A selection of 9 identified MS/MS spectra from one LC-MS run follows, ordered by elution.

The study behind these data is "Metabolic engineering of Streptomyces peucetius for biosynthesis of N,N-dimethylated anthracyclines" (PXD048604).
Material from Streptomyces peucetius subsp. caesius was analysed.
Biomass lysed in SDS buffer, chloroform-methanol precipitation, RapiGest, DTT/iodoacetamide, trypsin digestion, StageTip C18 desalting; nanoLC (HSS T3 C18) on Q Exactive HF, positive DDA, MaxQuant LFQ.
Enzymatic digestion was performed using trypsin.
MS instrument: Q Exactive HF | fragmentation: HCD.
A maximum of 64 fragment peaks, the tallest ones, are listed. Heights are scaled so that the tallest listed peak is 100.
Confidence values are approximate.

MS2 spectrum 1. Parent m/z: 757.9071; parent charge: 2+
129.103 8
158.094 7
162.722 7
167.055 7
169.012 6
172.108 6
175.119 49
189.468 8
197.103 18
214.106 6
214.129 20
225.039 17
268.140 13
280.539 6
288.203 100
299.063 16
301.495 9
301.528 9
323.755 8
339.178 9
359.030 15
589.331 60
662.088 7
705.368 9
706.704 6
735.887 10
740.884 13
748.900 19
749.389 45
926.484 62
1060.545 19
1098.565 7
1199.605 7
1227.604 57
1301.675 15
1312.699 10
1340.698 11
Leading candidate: GRAAVGGNKDTAEIR
Probability: 0.90
Other contenders: none in contention
Calculated mass: 1513.7961 Da
Error: +2.3 ppm
Matched intensity: 75%
Bonds covered: 6 of 14
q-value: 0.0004
Annotated peaks:
129.103 8 ?
158.094 7 y1-NH3
162.722 7 ?
167.055 7 ?
169.012 6 ?
172.108 6 ?
175.119 49 y1
189.468 8 ?
197.103 18 b2-NH3
214.106 6 ?
214.129 20 b2
225.039 17 ?
268.140 13 b3-NH3
280.539 6 ?
288.203 100 y2
299.063 16 ?
301.495 9 ?
301.528 9 ?
323.755 8 ?
339.178 9 b4-NH3
359.030 15 ?
589.331 60 y5
662.088 7 ?
705.368 9 ?
706.704 6 ?
735.887 10 ?
740.884 13 ?
748.900 19 p-H2O 2+
749.389 45 p-NH3 2+
926.484 62 b10
1060.545 19 y10
1098.565 7 b12
1199.605 7 a13
1227.604 57 b13
1301.675 15 y13
1312.699 10 a14
1340.698 11 b14

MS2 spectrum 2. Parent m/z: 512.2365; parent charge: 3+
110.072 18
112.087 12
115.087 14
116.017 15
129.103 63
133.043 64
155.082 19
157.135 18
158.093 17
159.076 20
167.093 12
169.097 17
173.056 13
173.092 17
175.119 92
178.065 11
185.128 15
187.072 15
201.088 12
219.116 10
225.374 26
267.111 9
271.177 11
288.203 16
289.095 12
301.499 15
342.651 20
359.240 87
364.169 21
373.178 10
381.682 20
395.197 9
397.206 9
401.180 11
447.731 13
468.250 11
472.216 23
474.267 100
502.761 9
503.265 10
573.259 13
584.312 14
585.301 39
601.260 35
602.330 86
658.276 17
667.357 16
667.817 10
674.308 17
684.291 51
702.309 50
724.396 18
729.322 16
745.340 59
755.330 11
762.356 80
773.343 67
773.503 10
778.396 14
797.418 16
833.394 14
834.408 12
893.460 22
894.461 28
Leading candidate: AERDETAC(cam)QDALR
Probability: 0.99
Other contenders: none in contention
Calculated mass: 1533.6842 Da
Error: +2.3 ppm
Matched intensity: 65%
Bonds covered: 10 of 12
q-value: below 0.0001
Annotated peaks:
110.072 18 ?
112.087 12 imm R-NH3
115.087 14 ?
116.017 15 ?
129.103 63 ?
133.043 64 imm C(cam)
155.082 19 ?
157.135 18 int AL-CO
158.093 17 y1-NH3
159.076 20 int DA-CO
167.093 12 ?
169.097 17 ?
173.056 13 ?
173.092 17 a2
175.119 92 y1
178.065 11 ?
185.128 15 int AL
187.072 15 int DA
201.088 12 b2
219.116 10 ?
225.374 26 ?
267.111 9 ?
271.177 11 y2-NH3
288.203 16 y2
289.095 12 int C(cam)Q
301.499 15 ?
342.651 20 b6-H2O 2+
359.240 87 y3
364.169 21 ?
373.178 10 ?
381.682 20 y6 2+
395.197 9 ?
397.206 9 ?
401.180 11 int ERD
447.731 13 ?
468.250 11 ?
472.216 23 b4
474.267 100 y4
502.761 9 ?
503.265 10 ?
573.259 13 ?
584.312 14 y5-H2O
585.301 39 y5-NH3
601.260 35 b5
602.330 86 y5
658.276 17 ?
667.357 16 ?
667.817 10 y11 2+
674.308 17 a6
684.291 51 b6-H2O
702.309 50 b6
724.396 18 ?
729.322 16 ?
745.340 59 ?
755.330 11 b7-H2O
762.356 80 y6
773.343 67 b7
773.503 10 ?
778.396 14 ?
797.418 16 ?
833.394 14 y7
834.408 12 ?
893.460 22 ?
894.461 28 ?

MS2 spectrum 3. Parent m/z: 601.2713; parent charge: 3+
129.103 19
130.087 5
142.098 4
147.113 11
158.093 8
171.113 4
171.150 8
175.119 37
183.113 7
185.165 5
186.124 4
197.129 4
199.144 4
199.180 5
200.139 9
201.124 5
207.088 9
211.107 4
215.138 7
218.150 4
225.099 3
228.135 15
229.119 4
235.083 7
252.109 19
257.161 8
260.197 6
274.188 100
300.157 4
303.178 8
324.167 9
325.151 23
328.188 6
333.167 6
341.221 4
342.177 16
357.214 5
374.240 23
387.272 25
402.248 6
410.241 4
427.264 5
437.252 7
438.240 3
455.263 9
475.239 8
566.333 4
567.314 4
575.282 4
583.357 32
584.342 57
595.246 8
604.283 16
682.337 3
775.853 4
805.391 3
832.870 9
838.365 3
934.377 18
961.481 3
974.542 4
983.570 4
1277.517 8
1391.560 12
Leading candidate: HNVEDMRDMVEGDVR
Probability: 0.99
Other contenders: none in contention
Calculated mass: 1800.7883 Da
Error: +2.1 ppm
Matched intensity: 33%
Bonds covered: 7 of 14
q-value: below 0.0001
Protein: Phenylalanine--tRNA ligase alpha subunit (pheS, A0ABY6I2P5)
Annotated peaks:
129.103 19 ?
130.087 5 ?
142.098 4 ?
147.113 11 ?
158.093 8 y1-NH3
171.113 4 ?
171.150 8 ?
175.119 37 y1
183.113 7 ?
185.165 5 ?
186.124 4 ?
197.129 4 ?
199.144 4 ?
199.180 5 ?
200.139 9 ?
201.124 5 ?
207.088 9 ?
211.107 4 ?
215.138 7 ?
218.150 4 ?
225.099 3 ?
228.135 15 ?
229.119 4 ?
235.083 7 b2-NH3
252.109 19 b2
257.161 8 y2-NH3
260.197 6 ?
274.188 100 y2
300.157 4 ?
303.178 8 ?
324.167 9 ?
325.151 23 ?
328.188 6 ?
333.167 6 b3-H2O
341.221 4 ?
342.177 16 ?
357.214 5 ?
374.240 23 ?
387.272 25 ?
402.248 6 ?
410.241 4 ?
427.264 5 ?
437.252 7 ?
438.240 3 ?
455.263 9 ?
475.239 8 ?
566.333 4 ?
567.314 4 ?
575.282 4 y5
583.357 32 ?
584.342 57 ?
595.246 8 b5
604.283 16 y10 2+
682.337 3 ?
775.853 4 y13 2+
805.391 3 y7
832.870 9 y14 2+
838.365 3 ?
934.377 18 ?
961.481 3 ?
974.542 4 ?
983.570 4 ?
1277.517 8 ?
1391.560 12 ?

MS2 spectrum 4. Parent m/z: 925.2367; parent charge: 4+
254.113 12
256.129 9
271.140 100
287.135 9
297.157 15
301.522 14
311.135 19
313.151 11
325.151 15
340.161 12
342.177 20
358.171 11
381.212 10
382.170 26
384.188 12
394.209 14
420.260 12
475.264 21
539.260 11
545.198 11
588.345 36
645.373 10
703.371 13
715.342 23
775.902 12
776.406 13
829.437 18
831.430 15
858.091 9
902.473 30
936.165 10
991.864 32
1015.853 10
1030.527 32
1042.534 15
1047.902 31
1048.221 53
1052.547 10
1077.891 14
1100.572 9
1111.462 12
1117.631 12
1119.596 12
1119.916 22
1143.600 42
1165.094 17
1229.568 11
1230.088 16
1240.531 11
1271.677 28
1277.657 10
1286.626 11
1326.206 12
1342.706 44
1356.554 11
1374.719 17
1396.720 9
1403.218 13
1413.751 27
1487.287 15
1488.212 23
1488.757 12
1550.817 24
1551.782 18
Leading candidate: AQAAGASPAPAGPPPKPQPQTQVHAAQLQAQDIAGTAR
Probability: 0.99
Other contenders: none in contention
Calculated mass: 3696.9085 Da
Error: +2.5 ppm
Matched intensity: 68%
Bonds covered: 22 of 37
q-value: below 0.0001
Annotated peaks:
254.113 12 b3-NH3
256.129 9 int ASP
271.140 100 b3
287.135 9 int AGAS
297.157 15 int APAG
301.522 14 ?
311.135 19 ?
313.151 11 int GASP
325.151 15 b4-NH3
340.161 12 int QTQ-H2O
342.177 20 b4
358.171 11 int QTQ
381.212 10 ?
382.170 26 b5-NH3
384.188 12 ?
394.209 14 int PAPAG
420.260 12 int PPPK
475.264 21 y5
539.260 11 b7-H2O
545.198 11 ?
588.345 36 y6
645.373 10 int PPPKPQ
703.371 13 y7
715.342 23 ?
775.902 12 y15 2+
776.406 13 y15 2+ 13C
829.437 18 ?
831.430 15 y8
858.091 9 ?
902.473 30 y9
936.165 10 ?
991.864 32 y29 3+
1015.853 10 ?
1030.527 32 y10
1042.534 15 ?
1047.902 31 y31 3+
1048.221 53 ?
1052.547 10 y20 2+
1077.891 14 ?
1100.572 9 y33 3+
1111.462 12 ?
1117.631 12 ?
1119.596 12 y34 3+
1119.916 22 ?
1143.600 42 y11
1165.094 17 y22 2+
1229.568 11 ?
1230.088 16 ?
1240.531 11 ?
1271.677 28 y12
1277.657 10 y24 2+
1286.626 11 ?
1326.206 12 y25 2+
1342.706 44 y13
1356.554 11 ?
1374.719 17 y26 2+
1396.720 9 y14-NH3
1403.218 13 y27 2+
1413.751 27 y14
1487.287 15 y29 2+
1488.212 23 ?
1488.757 12 ?
1550.817 24 y15
1551.782 18 ?

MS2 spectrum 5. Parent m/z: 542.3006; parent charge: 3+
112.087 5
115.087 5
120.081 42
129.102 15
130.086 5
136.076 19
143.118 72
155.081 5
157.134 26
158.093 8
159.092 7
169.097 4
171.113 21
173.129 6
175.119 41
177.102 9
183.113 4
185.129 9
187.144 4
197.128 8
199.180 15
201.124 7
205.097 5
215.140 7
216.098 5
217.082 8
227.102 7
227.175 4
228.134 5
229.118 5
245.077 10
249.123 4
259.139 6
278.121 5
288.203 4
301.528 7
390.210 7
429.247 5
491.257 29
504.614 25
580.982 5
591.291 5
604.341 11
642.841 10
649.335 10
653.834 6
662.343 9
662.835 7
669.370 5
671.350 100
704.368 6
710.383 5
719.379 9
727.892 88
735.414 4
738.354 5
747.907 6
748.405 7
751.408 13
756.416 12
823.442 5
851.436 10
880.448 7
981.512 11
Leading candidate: GLIGFRTEFLTNTR
Probability: 0.99
Other contenders: none in contention
Calculated mass: 1623.8733 Da
Error: +4.1 ppm
Matched intensity: 64%
Bonds covered: 9 of 13
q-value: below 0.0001
Protein: Large ribosomal subunit assembly factor BipA (typA, A0ABY6IB10)
Annotated peaks:
112.087 5 imm R-NH3
115.087 5 ?
120.081 42 imm F
129.102 15 ?
130.086 5 ?
136.076 19 ?
143.118 72 a2
155.081 5 ?
157.134 26 ?
158.093 8 y1-NH3
159.092 7 ?
169.097 4 ?
171.113 21 b2
173.129 6 ?
175.119 41 y1
177.102 9 int GF-CO
183.113 4 ?
185.129 9 ?
187.144 4 int LT-CO
197.128 8 int LT-H2O
199.180 15 int LI-CO
201.124 7 ?
205.097 5 int GF
215.140 7 int LT
216.098 5 int TN
217.082 8 ?
227.102 7 ?
227.175 4 int LI
228.134 5 ?
229.118 5 ?
245.077 10 ?
249.123 4 ?
259.139 6 y2-NH3
278.121 5 ?
288.203 4 ?
301.528 7 ?
390.210 7 y3
429.247 5 ?
491.257 29 y4
504.614 25 ?
580.982 5 ?
591.291 5 ?
604.341 11 y5
642.841 10 y10 2+
649.335 10 ?
653.834 6 ?
662.343 9 y11-H2O 2+
662.835 7 y11-NH3 2+
669.370 5 ?
671.350 100 y11 2+
704.368 6 ?
710.383 5 ?
719.379 9 y12-NH3 2+
727.892 88 y12 2+
735.414 4 ?
738.354 5 ?
747.907 6 ?
748.405 7 ?
751.408 13 y6
756.416 12 ?
823.442 5 ?
851.436 10 ?
880.448 7 y7
981.512 11 ?

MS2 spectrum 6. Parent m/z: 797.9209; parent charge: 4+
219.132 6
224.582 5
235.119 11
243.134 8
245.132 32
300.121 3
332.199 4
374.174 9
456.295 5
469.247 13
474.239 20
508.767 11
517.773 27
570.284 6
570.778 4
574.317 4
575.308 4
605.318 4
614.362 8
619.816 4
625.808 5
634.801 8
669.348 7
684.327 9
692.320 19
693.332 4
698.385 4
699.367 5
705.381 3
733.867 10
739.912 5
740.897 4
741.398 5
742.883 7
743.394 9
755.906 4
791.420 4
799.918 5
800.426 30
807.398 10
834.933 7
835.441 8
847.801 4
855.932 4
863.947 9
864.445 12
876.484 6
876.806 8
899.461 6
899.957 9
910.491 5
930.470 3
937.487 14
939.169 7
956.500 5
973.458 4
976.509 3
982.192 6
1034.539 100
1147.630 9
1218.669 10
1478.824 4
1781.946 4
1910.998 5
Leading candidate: MLESTSADVLRGHDVVFLALPHGESAPLAR
Probability: 0.90
Other contenders: none in contention
Calculated mass: 3187.6448 Da
Error: +3.0 ppm
Matched intensity: 56%
Bonds covered: 11 of 29
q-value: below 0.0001
Annotated peaks:
219.132 6 ?
224.582 5 ?
235.119 11 int PH
243.134 8 int LE
245.132 32 b2
300.121 3 ?
332.199 4 int FLA
374.174 9 b3
456.295 5 y4
469.247 13 y9 2+
474.239 20 ?
508.767 11 y10-H2O 2+
517.773 27 y10 2+
570.284 6 ?
570.778 4 ?
574.317 4 y11 2+
575.308 4 ?
605.318 4 ?
614.362 8 y6
619.816 4 ?
625.808 5 ?
634.801 8 ?
669.348 7 ?
684.327 9 ?
692.320 19 ?
693.332 4 ?
698.385 4 ?
699.367 5 ?
705.381 3 ?
733.867 10 ?
739.912 5 y14 2+
740.897 4 ?
741.398 5 ?
742.883 7 ?
743.394 9 ?
755.906 4 ?
791.420 4 ?
799.918 5 ?
800.426 30 y8
807.398 10 ?
834.933 7 ?
835.441 8 ?
847.801 4 ?
855.932 4 b16 2+
863.947 9 ?
864.445 12 ?
876.484 6 y25 3+
876.806 8 ?
899.461 6 ?
899.957 9 ?
910.491 5 ?
930.470 3 ?
937.487 14 y9
939.169 7 y27 3+
956.500 5 y18-NH3 2+
973.458 4 ?
976.509 3 ?
982.192 6 y28 3+
1034.539 100 y10
1147.630 9 y11
1218.669 10 y12
1478.824 4 y14
1781.946 4 ?
1910.998 5 ?

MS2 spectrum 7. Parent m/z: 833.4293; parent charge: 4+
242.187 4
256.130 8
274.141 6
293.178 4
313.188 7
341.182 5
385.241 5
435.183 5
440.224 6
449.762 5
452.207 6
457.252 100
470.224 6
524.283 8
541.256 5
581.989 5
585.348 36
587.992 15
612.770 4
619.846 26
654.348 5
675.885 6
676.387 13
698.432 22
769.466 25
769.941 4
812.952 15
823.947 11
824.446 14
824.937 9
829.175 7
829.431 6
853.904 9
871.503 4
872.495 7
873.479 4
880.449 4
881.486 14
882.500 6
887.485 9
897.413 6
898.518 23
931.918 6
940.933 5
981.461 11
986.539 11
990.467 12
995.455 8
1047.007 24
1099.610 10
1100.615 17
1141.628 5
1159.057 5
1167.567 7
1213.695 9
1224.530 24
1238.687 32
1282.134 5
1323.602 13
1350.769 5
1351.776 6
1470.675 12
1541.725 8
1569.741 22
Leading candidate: GFGFLSRDDGGDVFVHSSVLPSGVEALKPGQR
Probability: 0.99
Other contenders: none in contention
Calculated mass: 3329.6793 Da
Error: +2.6 ppm
Matched intensity: 76%
Bonds covered: 17 of 31
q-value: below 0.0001
Annotated peaks:
242.187 4 int LK
256.130 8 int SSV-H2O
274.141 6 int SSV
293.178 4 y5 2+
313.188 7 ?
341.182 5 int PSGV
385.241 5 y7 2+
435.183 5 ?
440.224 6 y4-NH3
449.762 5 y8 2+
452.207 6 ?
457.252 100 y4
470.224 6 int PSGVE
524.283 8 ?
541.256 5 ?
581.989 5 ?
585.348 36 y5
587.992 15 y17 3+
612.770 4 b12 2+
619.846 26 y12 2+
654.348 5 ?
675.885 6 ?
676.387 13 y13 2+
698.432 22 y6
769.466 25 y7
769.941 4 ?
812.952 15 y16 2+
823.947 11 ?
824.446 14 ?
824.937 9 ?
829.175 7 p-NH3 4+
829.431 6 p-NH3 4+ 13C
853.904 9 b16 2+
871.503 4 ?
872.495 7 y17-H2O 2+
873.479 4 ?
880.449 4 ?
881.486 14 y17 2+
882.500 6 ?
887.485 9 ?
897.413 6 b17 2+
898.518 23 y8
931.918 6 b18-H2O 2+
940.933 5 b18 2+
981.461 11 b19-H2O 2+
986.539 11 ?
990.467 12 b19 2+
995.455 8 b9
1047.007 24 b20 2+
1099.610 10 ?
1100.615 17 ?
1141.628 5 y11
1159.057 5 b23-NH3 2+
1167.567 7 b23 2+
1213.695 9 ?
1224.530 24 b12
1238.687 32 y12
1282.134 5 ?
1323.602 13 b13
1350.769 5 ?
1351.776 6 y13
1470.675 12 b14
1541.725 8 ?
1569.741 22 b15

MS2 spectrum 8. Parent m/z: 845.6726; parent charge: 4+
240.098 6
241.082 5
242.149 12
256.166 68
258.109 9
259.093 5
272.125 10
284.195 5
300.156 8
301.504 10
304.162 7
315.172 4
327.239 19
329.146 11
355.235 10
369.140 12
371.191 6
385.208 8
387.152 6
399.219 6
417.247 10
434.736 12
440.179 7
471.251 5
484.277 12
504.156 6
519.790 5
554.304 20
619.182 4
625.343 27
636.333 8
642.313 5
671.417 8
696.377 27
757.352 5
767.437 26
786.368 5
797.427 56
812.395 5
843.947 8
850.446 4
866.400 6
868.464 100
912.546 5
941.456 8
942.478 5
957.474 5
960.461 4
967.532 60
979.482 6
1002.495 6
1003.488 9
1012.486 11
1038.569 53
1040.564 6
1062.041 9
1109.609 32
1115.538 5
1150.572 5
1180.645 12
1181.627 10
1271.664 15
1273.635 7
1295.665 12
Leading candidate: LAAVEEQAEALSKQLDDDSADAAAVATAAHLER
Probability: 0.99
Other contenders: none in contention
Calculated mass: 3378.6539 Da
Error: +2.2 ppm
Matched intensity: 76%
Bonds covered: 17 of 32
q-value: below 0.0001
Annotated peaks:
240.098 6 int EQ-H2O
241.082 5 int EE-H2O
242.149 12 int QL
256.166 68 b3
258.109 9 int EQ
259.093 5 int EE
272.125 10 int AEA
284.195 5 ?
300.156 8 int AVE
301.504 10 ?
304.162 7 y2
315.172 4 ?
327.239 19 a4
329.146 11 int EQA
355.235 10 b4
369.140 12 int EEQ-H2O
371.191 6 int AAVE
385.208 8 int AEAL
387.152 6 int EEQ
399.219 6 y7 2+
417.247 10 y3
434.736 12 y8 2+
440.179 7 ?
471.251 5 ?
484.277 12 b5
504.156 6 ?
519.790 5 y10 2+
554.304 20 y4
619.182 4 ?
625.343 27 y5
636.333 8 ?
642.313 5 ?
671.417 8 ?
696.377 27 y6
757.352 5 ?
767.437 26 ?
786.368 5 ?
797.427 56 y7
812.395 5 ?
843.947 8 ?
850.446 4 y8-H2O
866.400 6 ?
868.464 100 y8
912.546 5 ?
941.456 8 b9
942.478 5 ?
957.474 5 ?
960.461 4 ?
967.532 60 y9
979.482 6 ?
1002.495 6 ?
1003.488 9 ?
1012.486 11 b10
1038.569 53 y10
1040.564 6 ?
1062.041 9 ?
1109.609 32 y11
1115.538 5 ?
1150.572 5 ?
1180.645 12 y12
1181.627 10 ?
1271.664 15 ?
1273.635 7 ?
1295.665 12 y13

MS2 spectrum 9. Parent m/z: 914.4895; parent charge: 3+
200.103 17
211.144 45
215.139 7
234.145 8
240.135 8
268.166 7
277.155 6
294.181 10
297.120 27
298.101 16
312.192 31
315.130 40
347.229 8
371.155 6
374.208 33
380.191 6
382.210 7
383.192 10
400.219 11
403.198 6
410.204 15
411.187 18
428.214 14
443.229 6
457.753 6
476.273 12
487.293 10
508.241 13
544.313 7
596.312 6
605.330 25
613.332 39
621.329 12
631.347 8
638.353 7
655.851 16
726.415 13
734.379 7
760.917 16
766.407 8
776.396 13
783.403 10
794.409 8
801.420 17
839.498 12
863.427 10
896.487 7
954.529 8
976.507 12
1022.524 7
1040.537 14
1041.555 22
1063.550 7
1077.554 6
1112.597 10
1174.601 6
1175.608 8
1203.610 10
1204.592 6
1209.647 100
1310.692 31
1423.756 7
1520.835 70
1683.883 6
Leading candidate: QADLPLYLGSYPITPASDILHELSK
Probability: 0.99
Other contenders: none in contention
Calculated mass: 2740.4323 Da
Error: +5.2 ppm
Matched intensity: 85%
Bonds covered: 18 of 24
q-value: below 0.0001
Protein: 2-oxoacid:acceptor oxidoreductase subunit alpha (OGH68_21405, A0ABY6I9T6)
Annotated peaks:
200.103 17 b2
211.144 45 int LP
215.139 7 int IT
234.145 8 y2
240.135 8 ?
268.166 7 ?
277.155 6 int LY
294.181 10 int PIT-H2O
297.120 27 b3-H2O
298.101 16 b3-NH3
312.192 31 int PIT
315.130 40 b3
347.229 8 y3
371.155 6 int PASD
374.208 33 int PLY
380.191 6 int LHE
382.210 7 ?
383.192 10 ?
400.219 11 a4
403.198 6 ?
410.204 15 b4-H2O
411.187 18 b4-NH3
428.214 14 b4
443.229 6 ?
457.753 6 ?
476.273 12 y4
487.293 10 int LPLY
508.241 13 b5-NH3
544.313 7 int PLYLG
596.312 6 y5-NH3
605.330 25 y11 2+
613.332 39 y5
621.329 12 b6-NH3
631.347 8 int PLYLGS
638.353 7 b6
655.851 16 y12 2+
726.415 13 y6
734.379 7 ?
760.917 16 y14 2+
766.407 8 ?
776.396 13 ?
783.403 10 b7-H2O
794.409 8 ?
801.420 17 b7
839.498 12 y7
863.427 10 ?
896.487 7 b8-H2O
954.529 8 y8
976.507 12 ?
1022.524 7 ?
1040.537 14 b10-H2O
1041.555 22 y9
1063.550 7 ?
1077.554 6 ?
1112.597 10 y10
1174.601 6 ?
1175.608 8 ?
1203.610 10 b11-H2O
1204.592 6 b11-NH3
1209.647 100 y11
1310.692 31 y12
1423.756 7 ?
1520.835 70 y14
1683.883 6 y15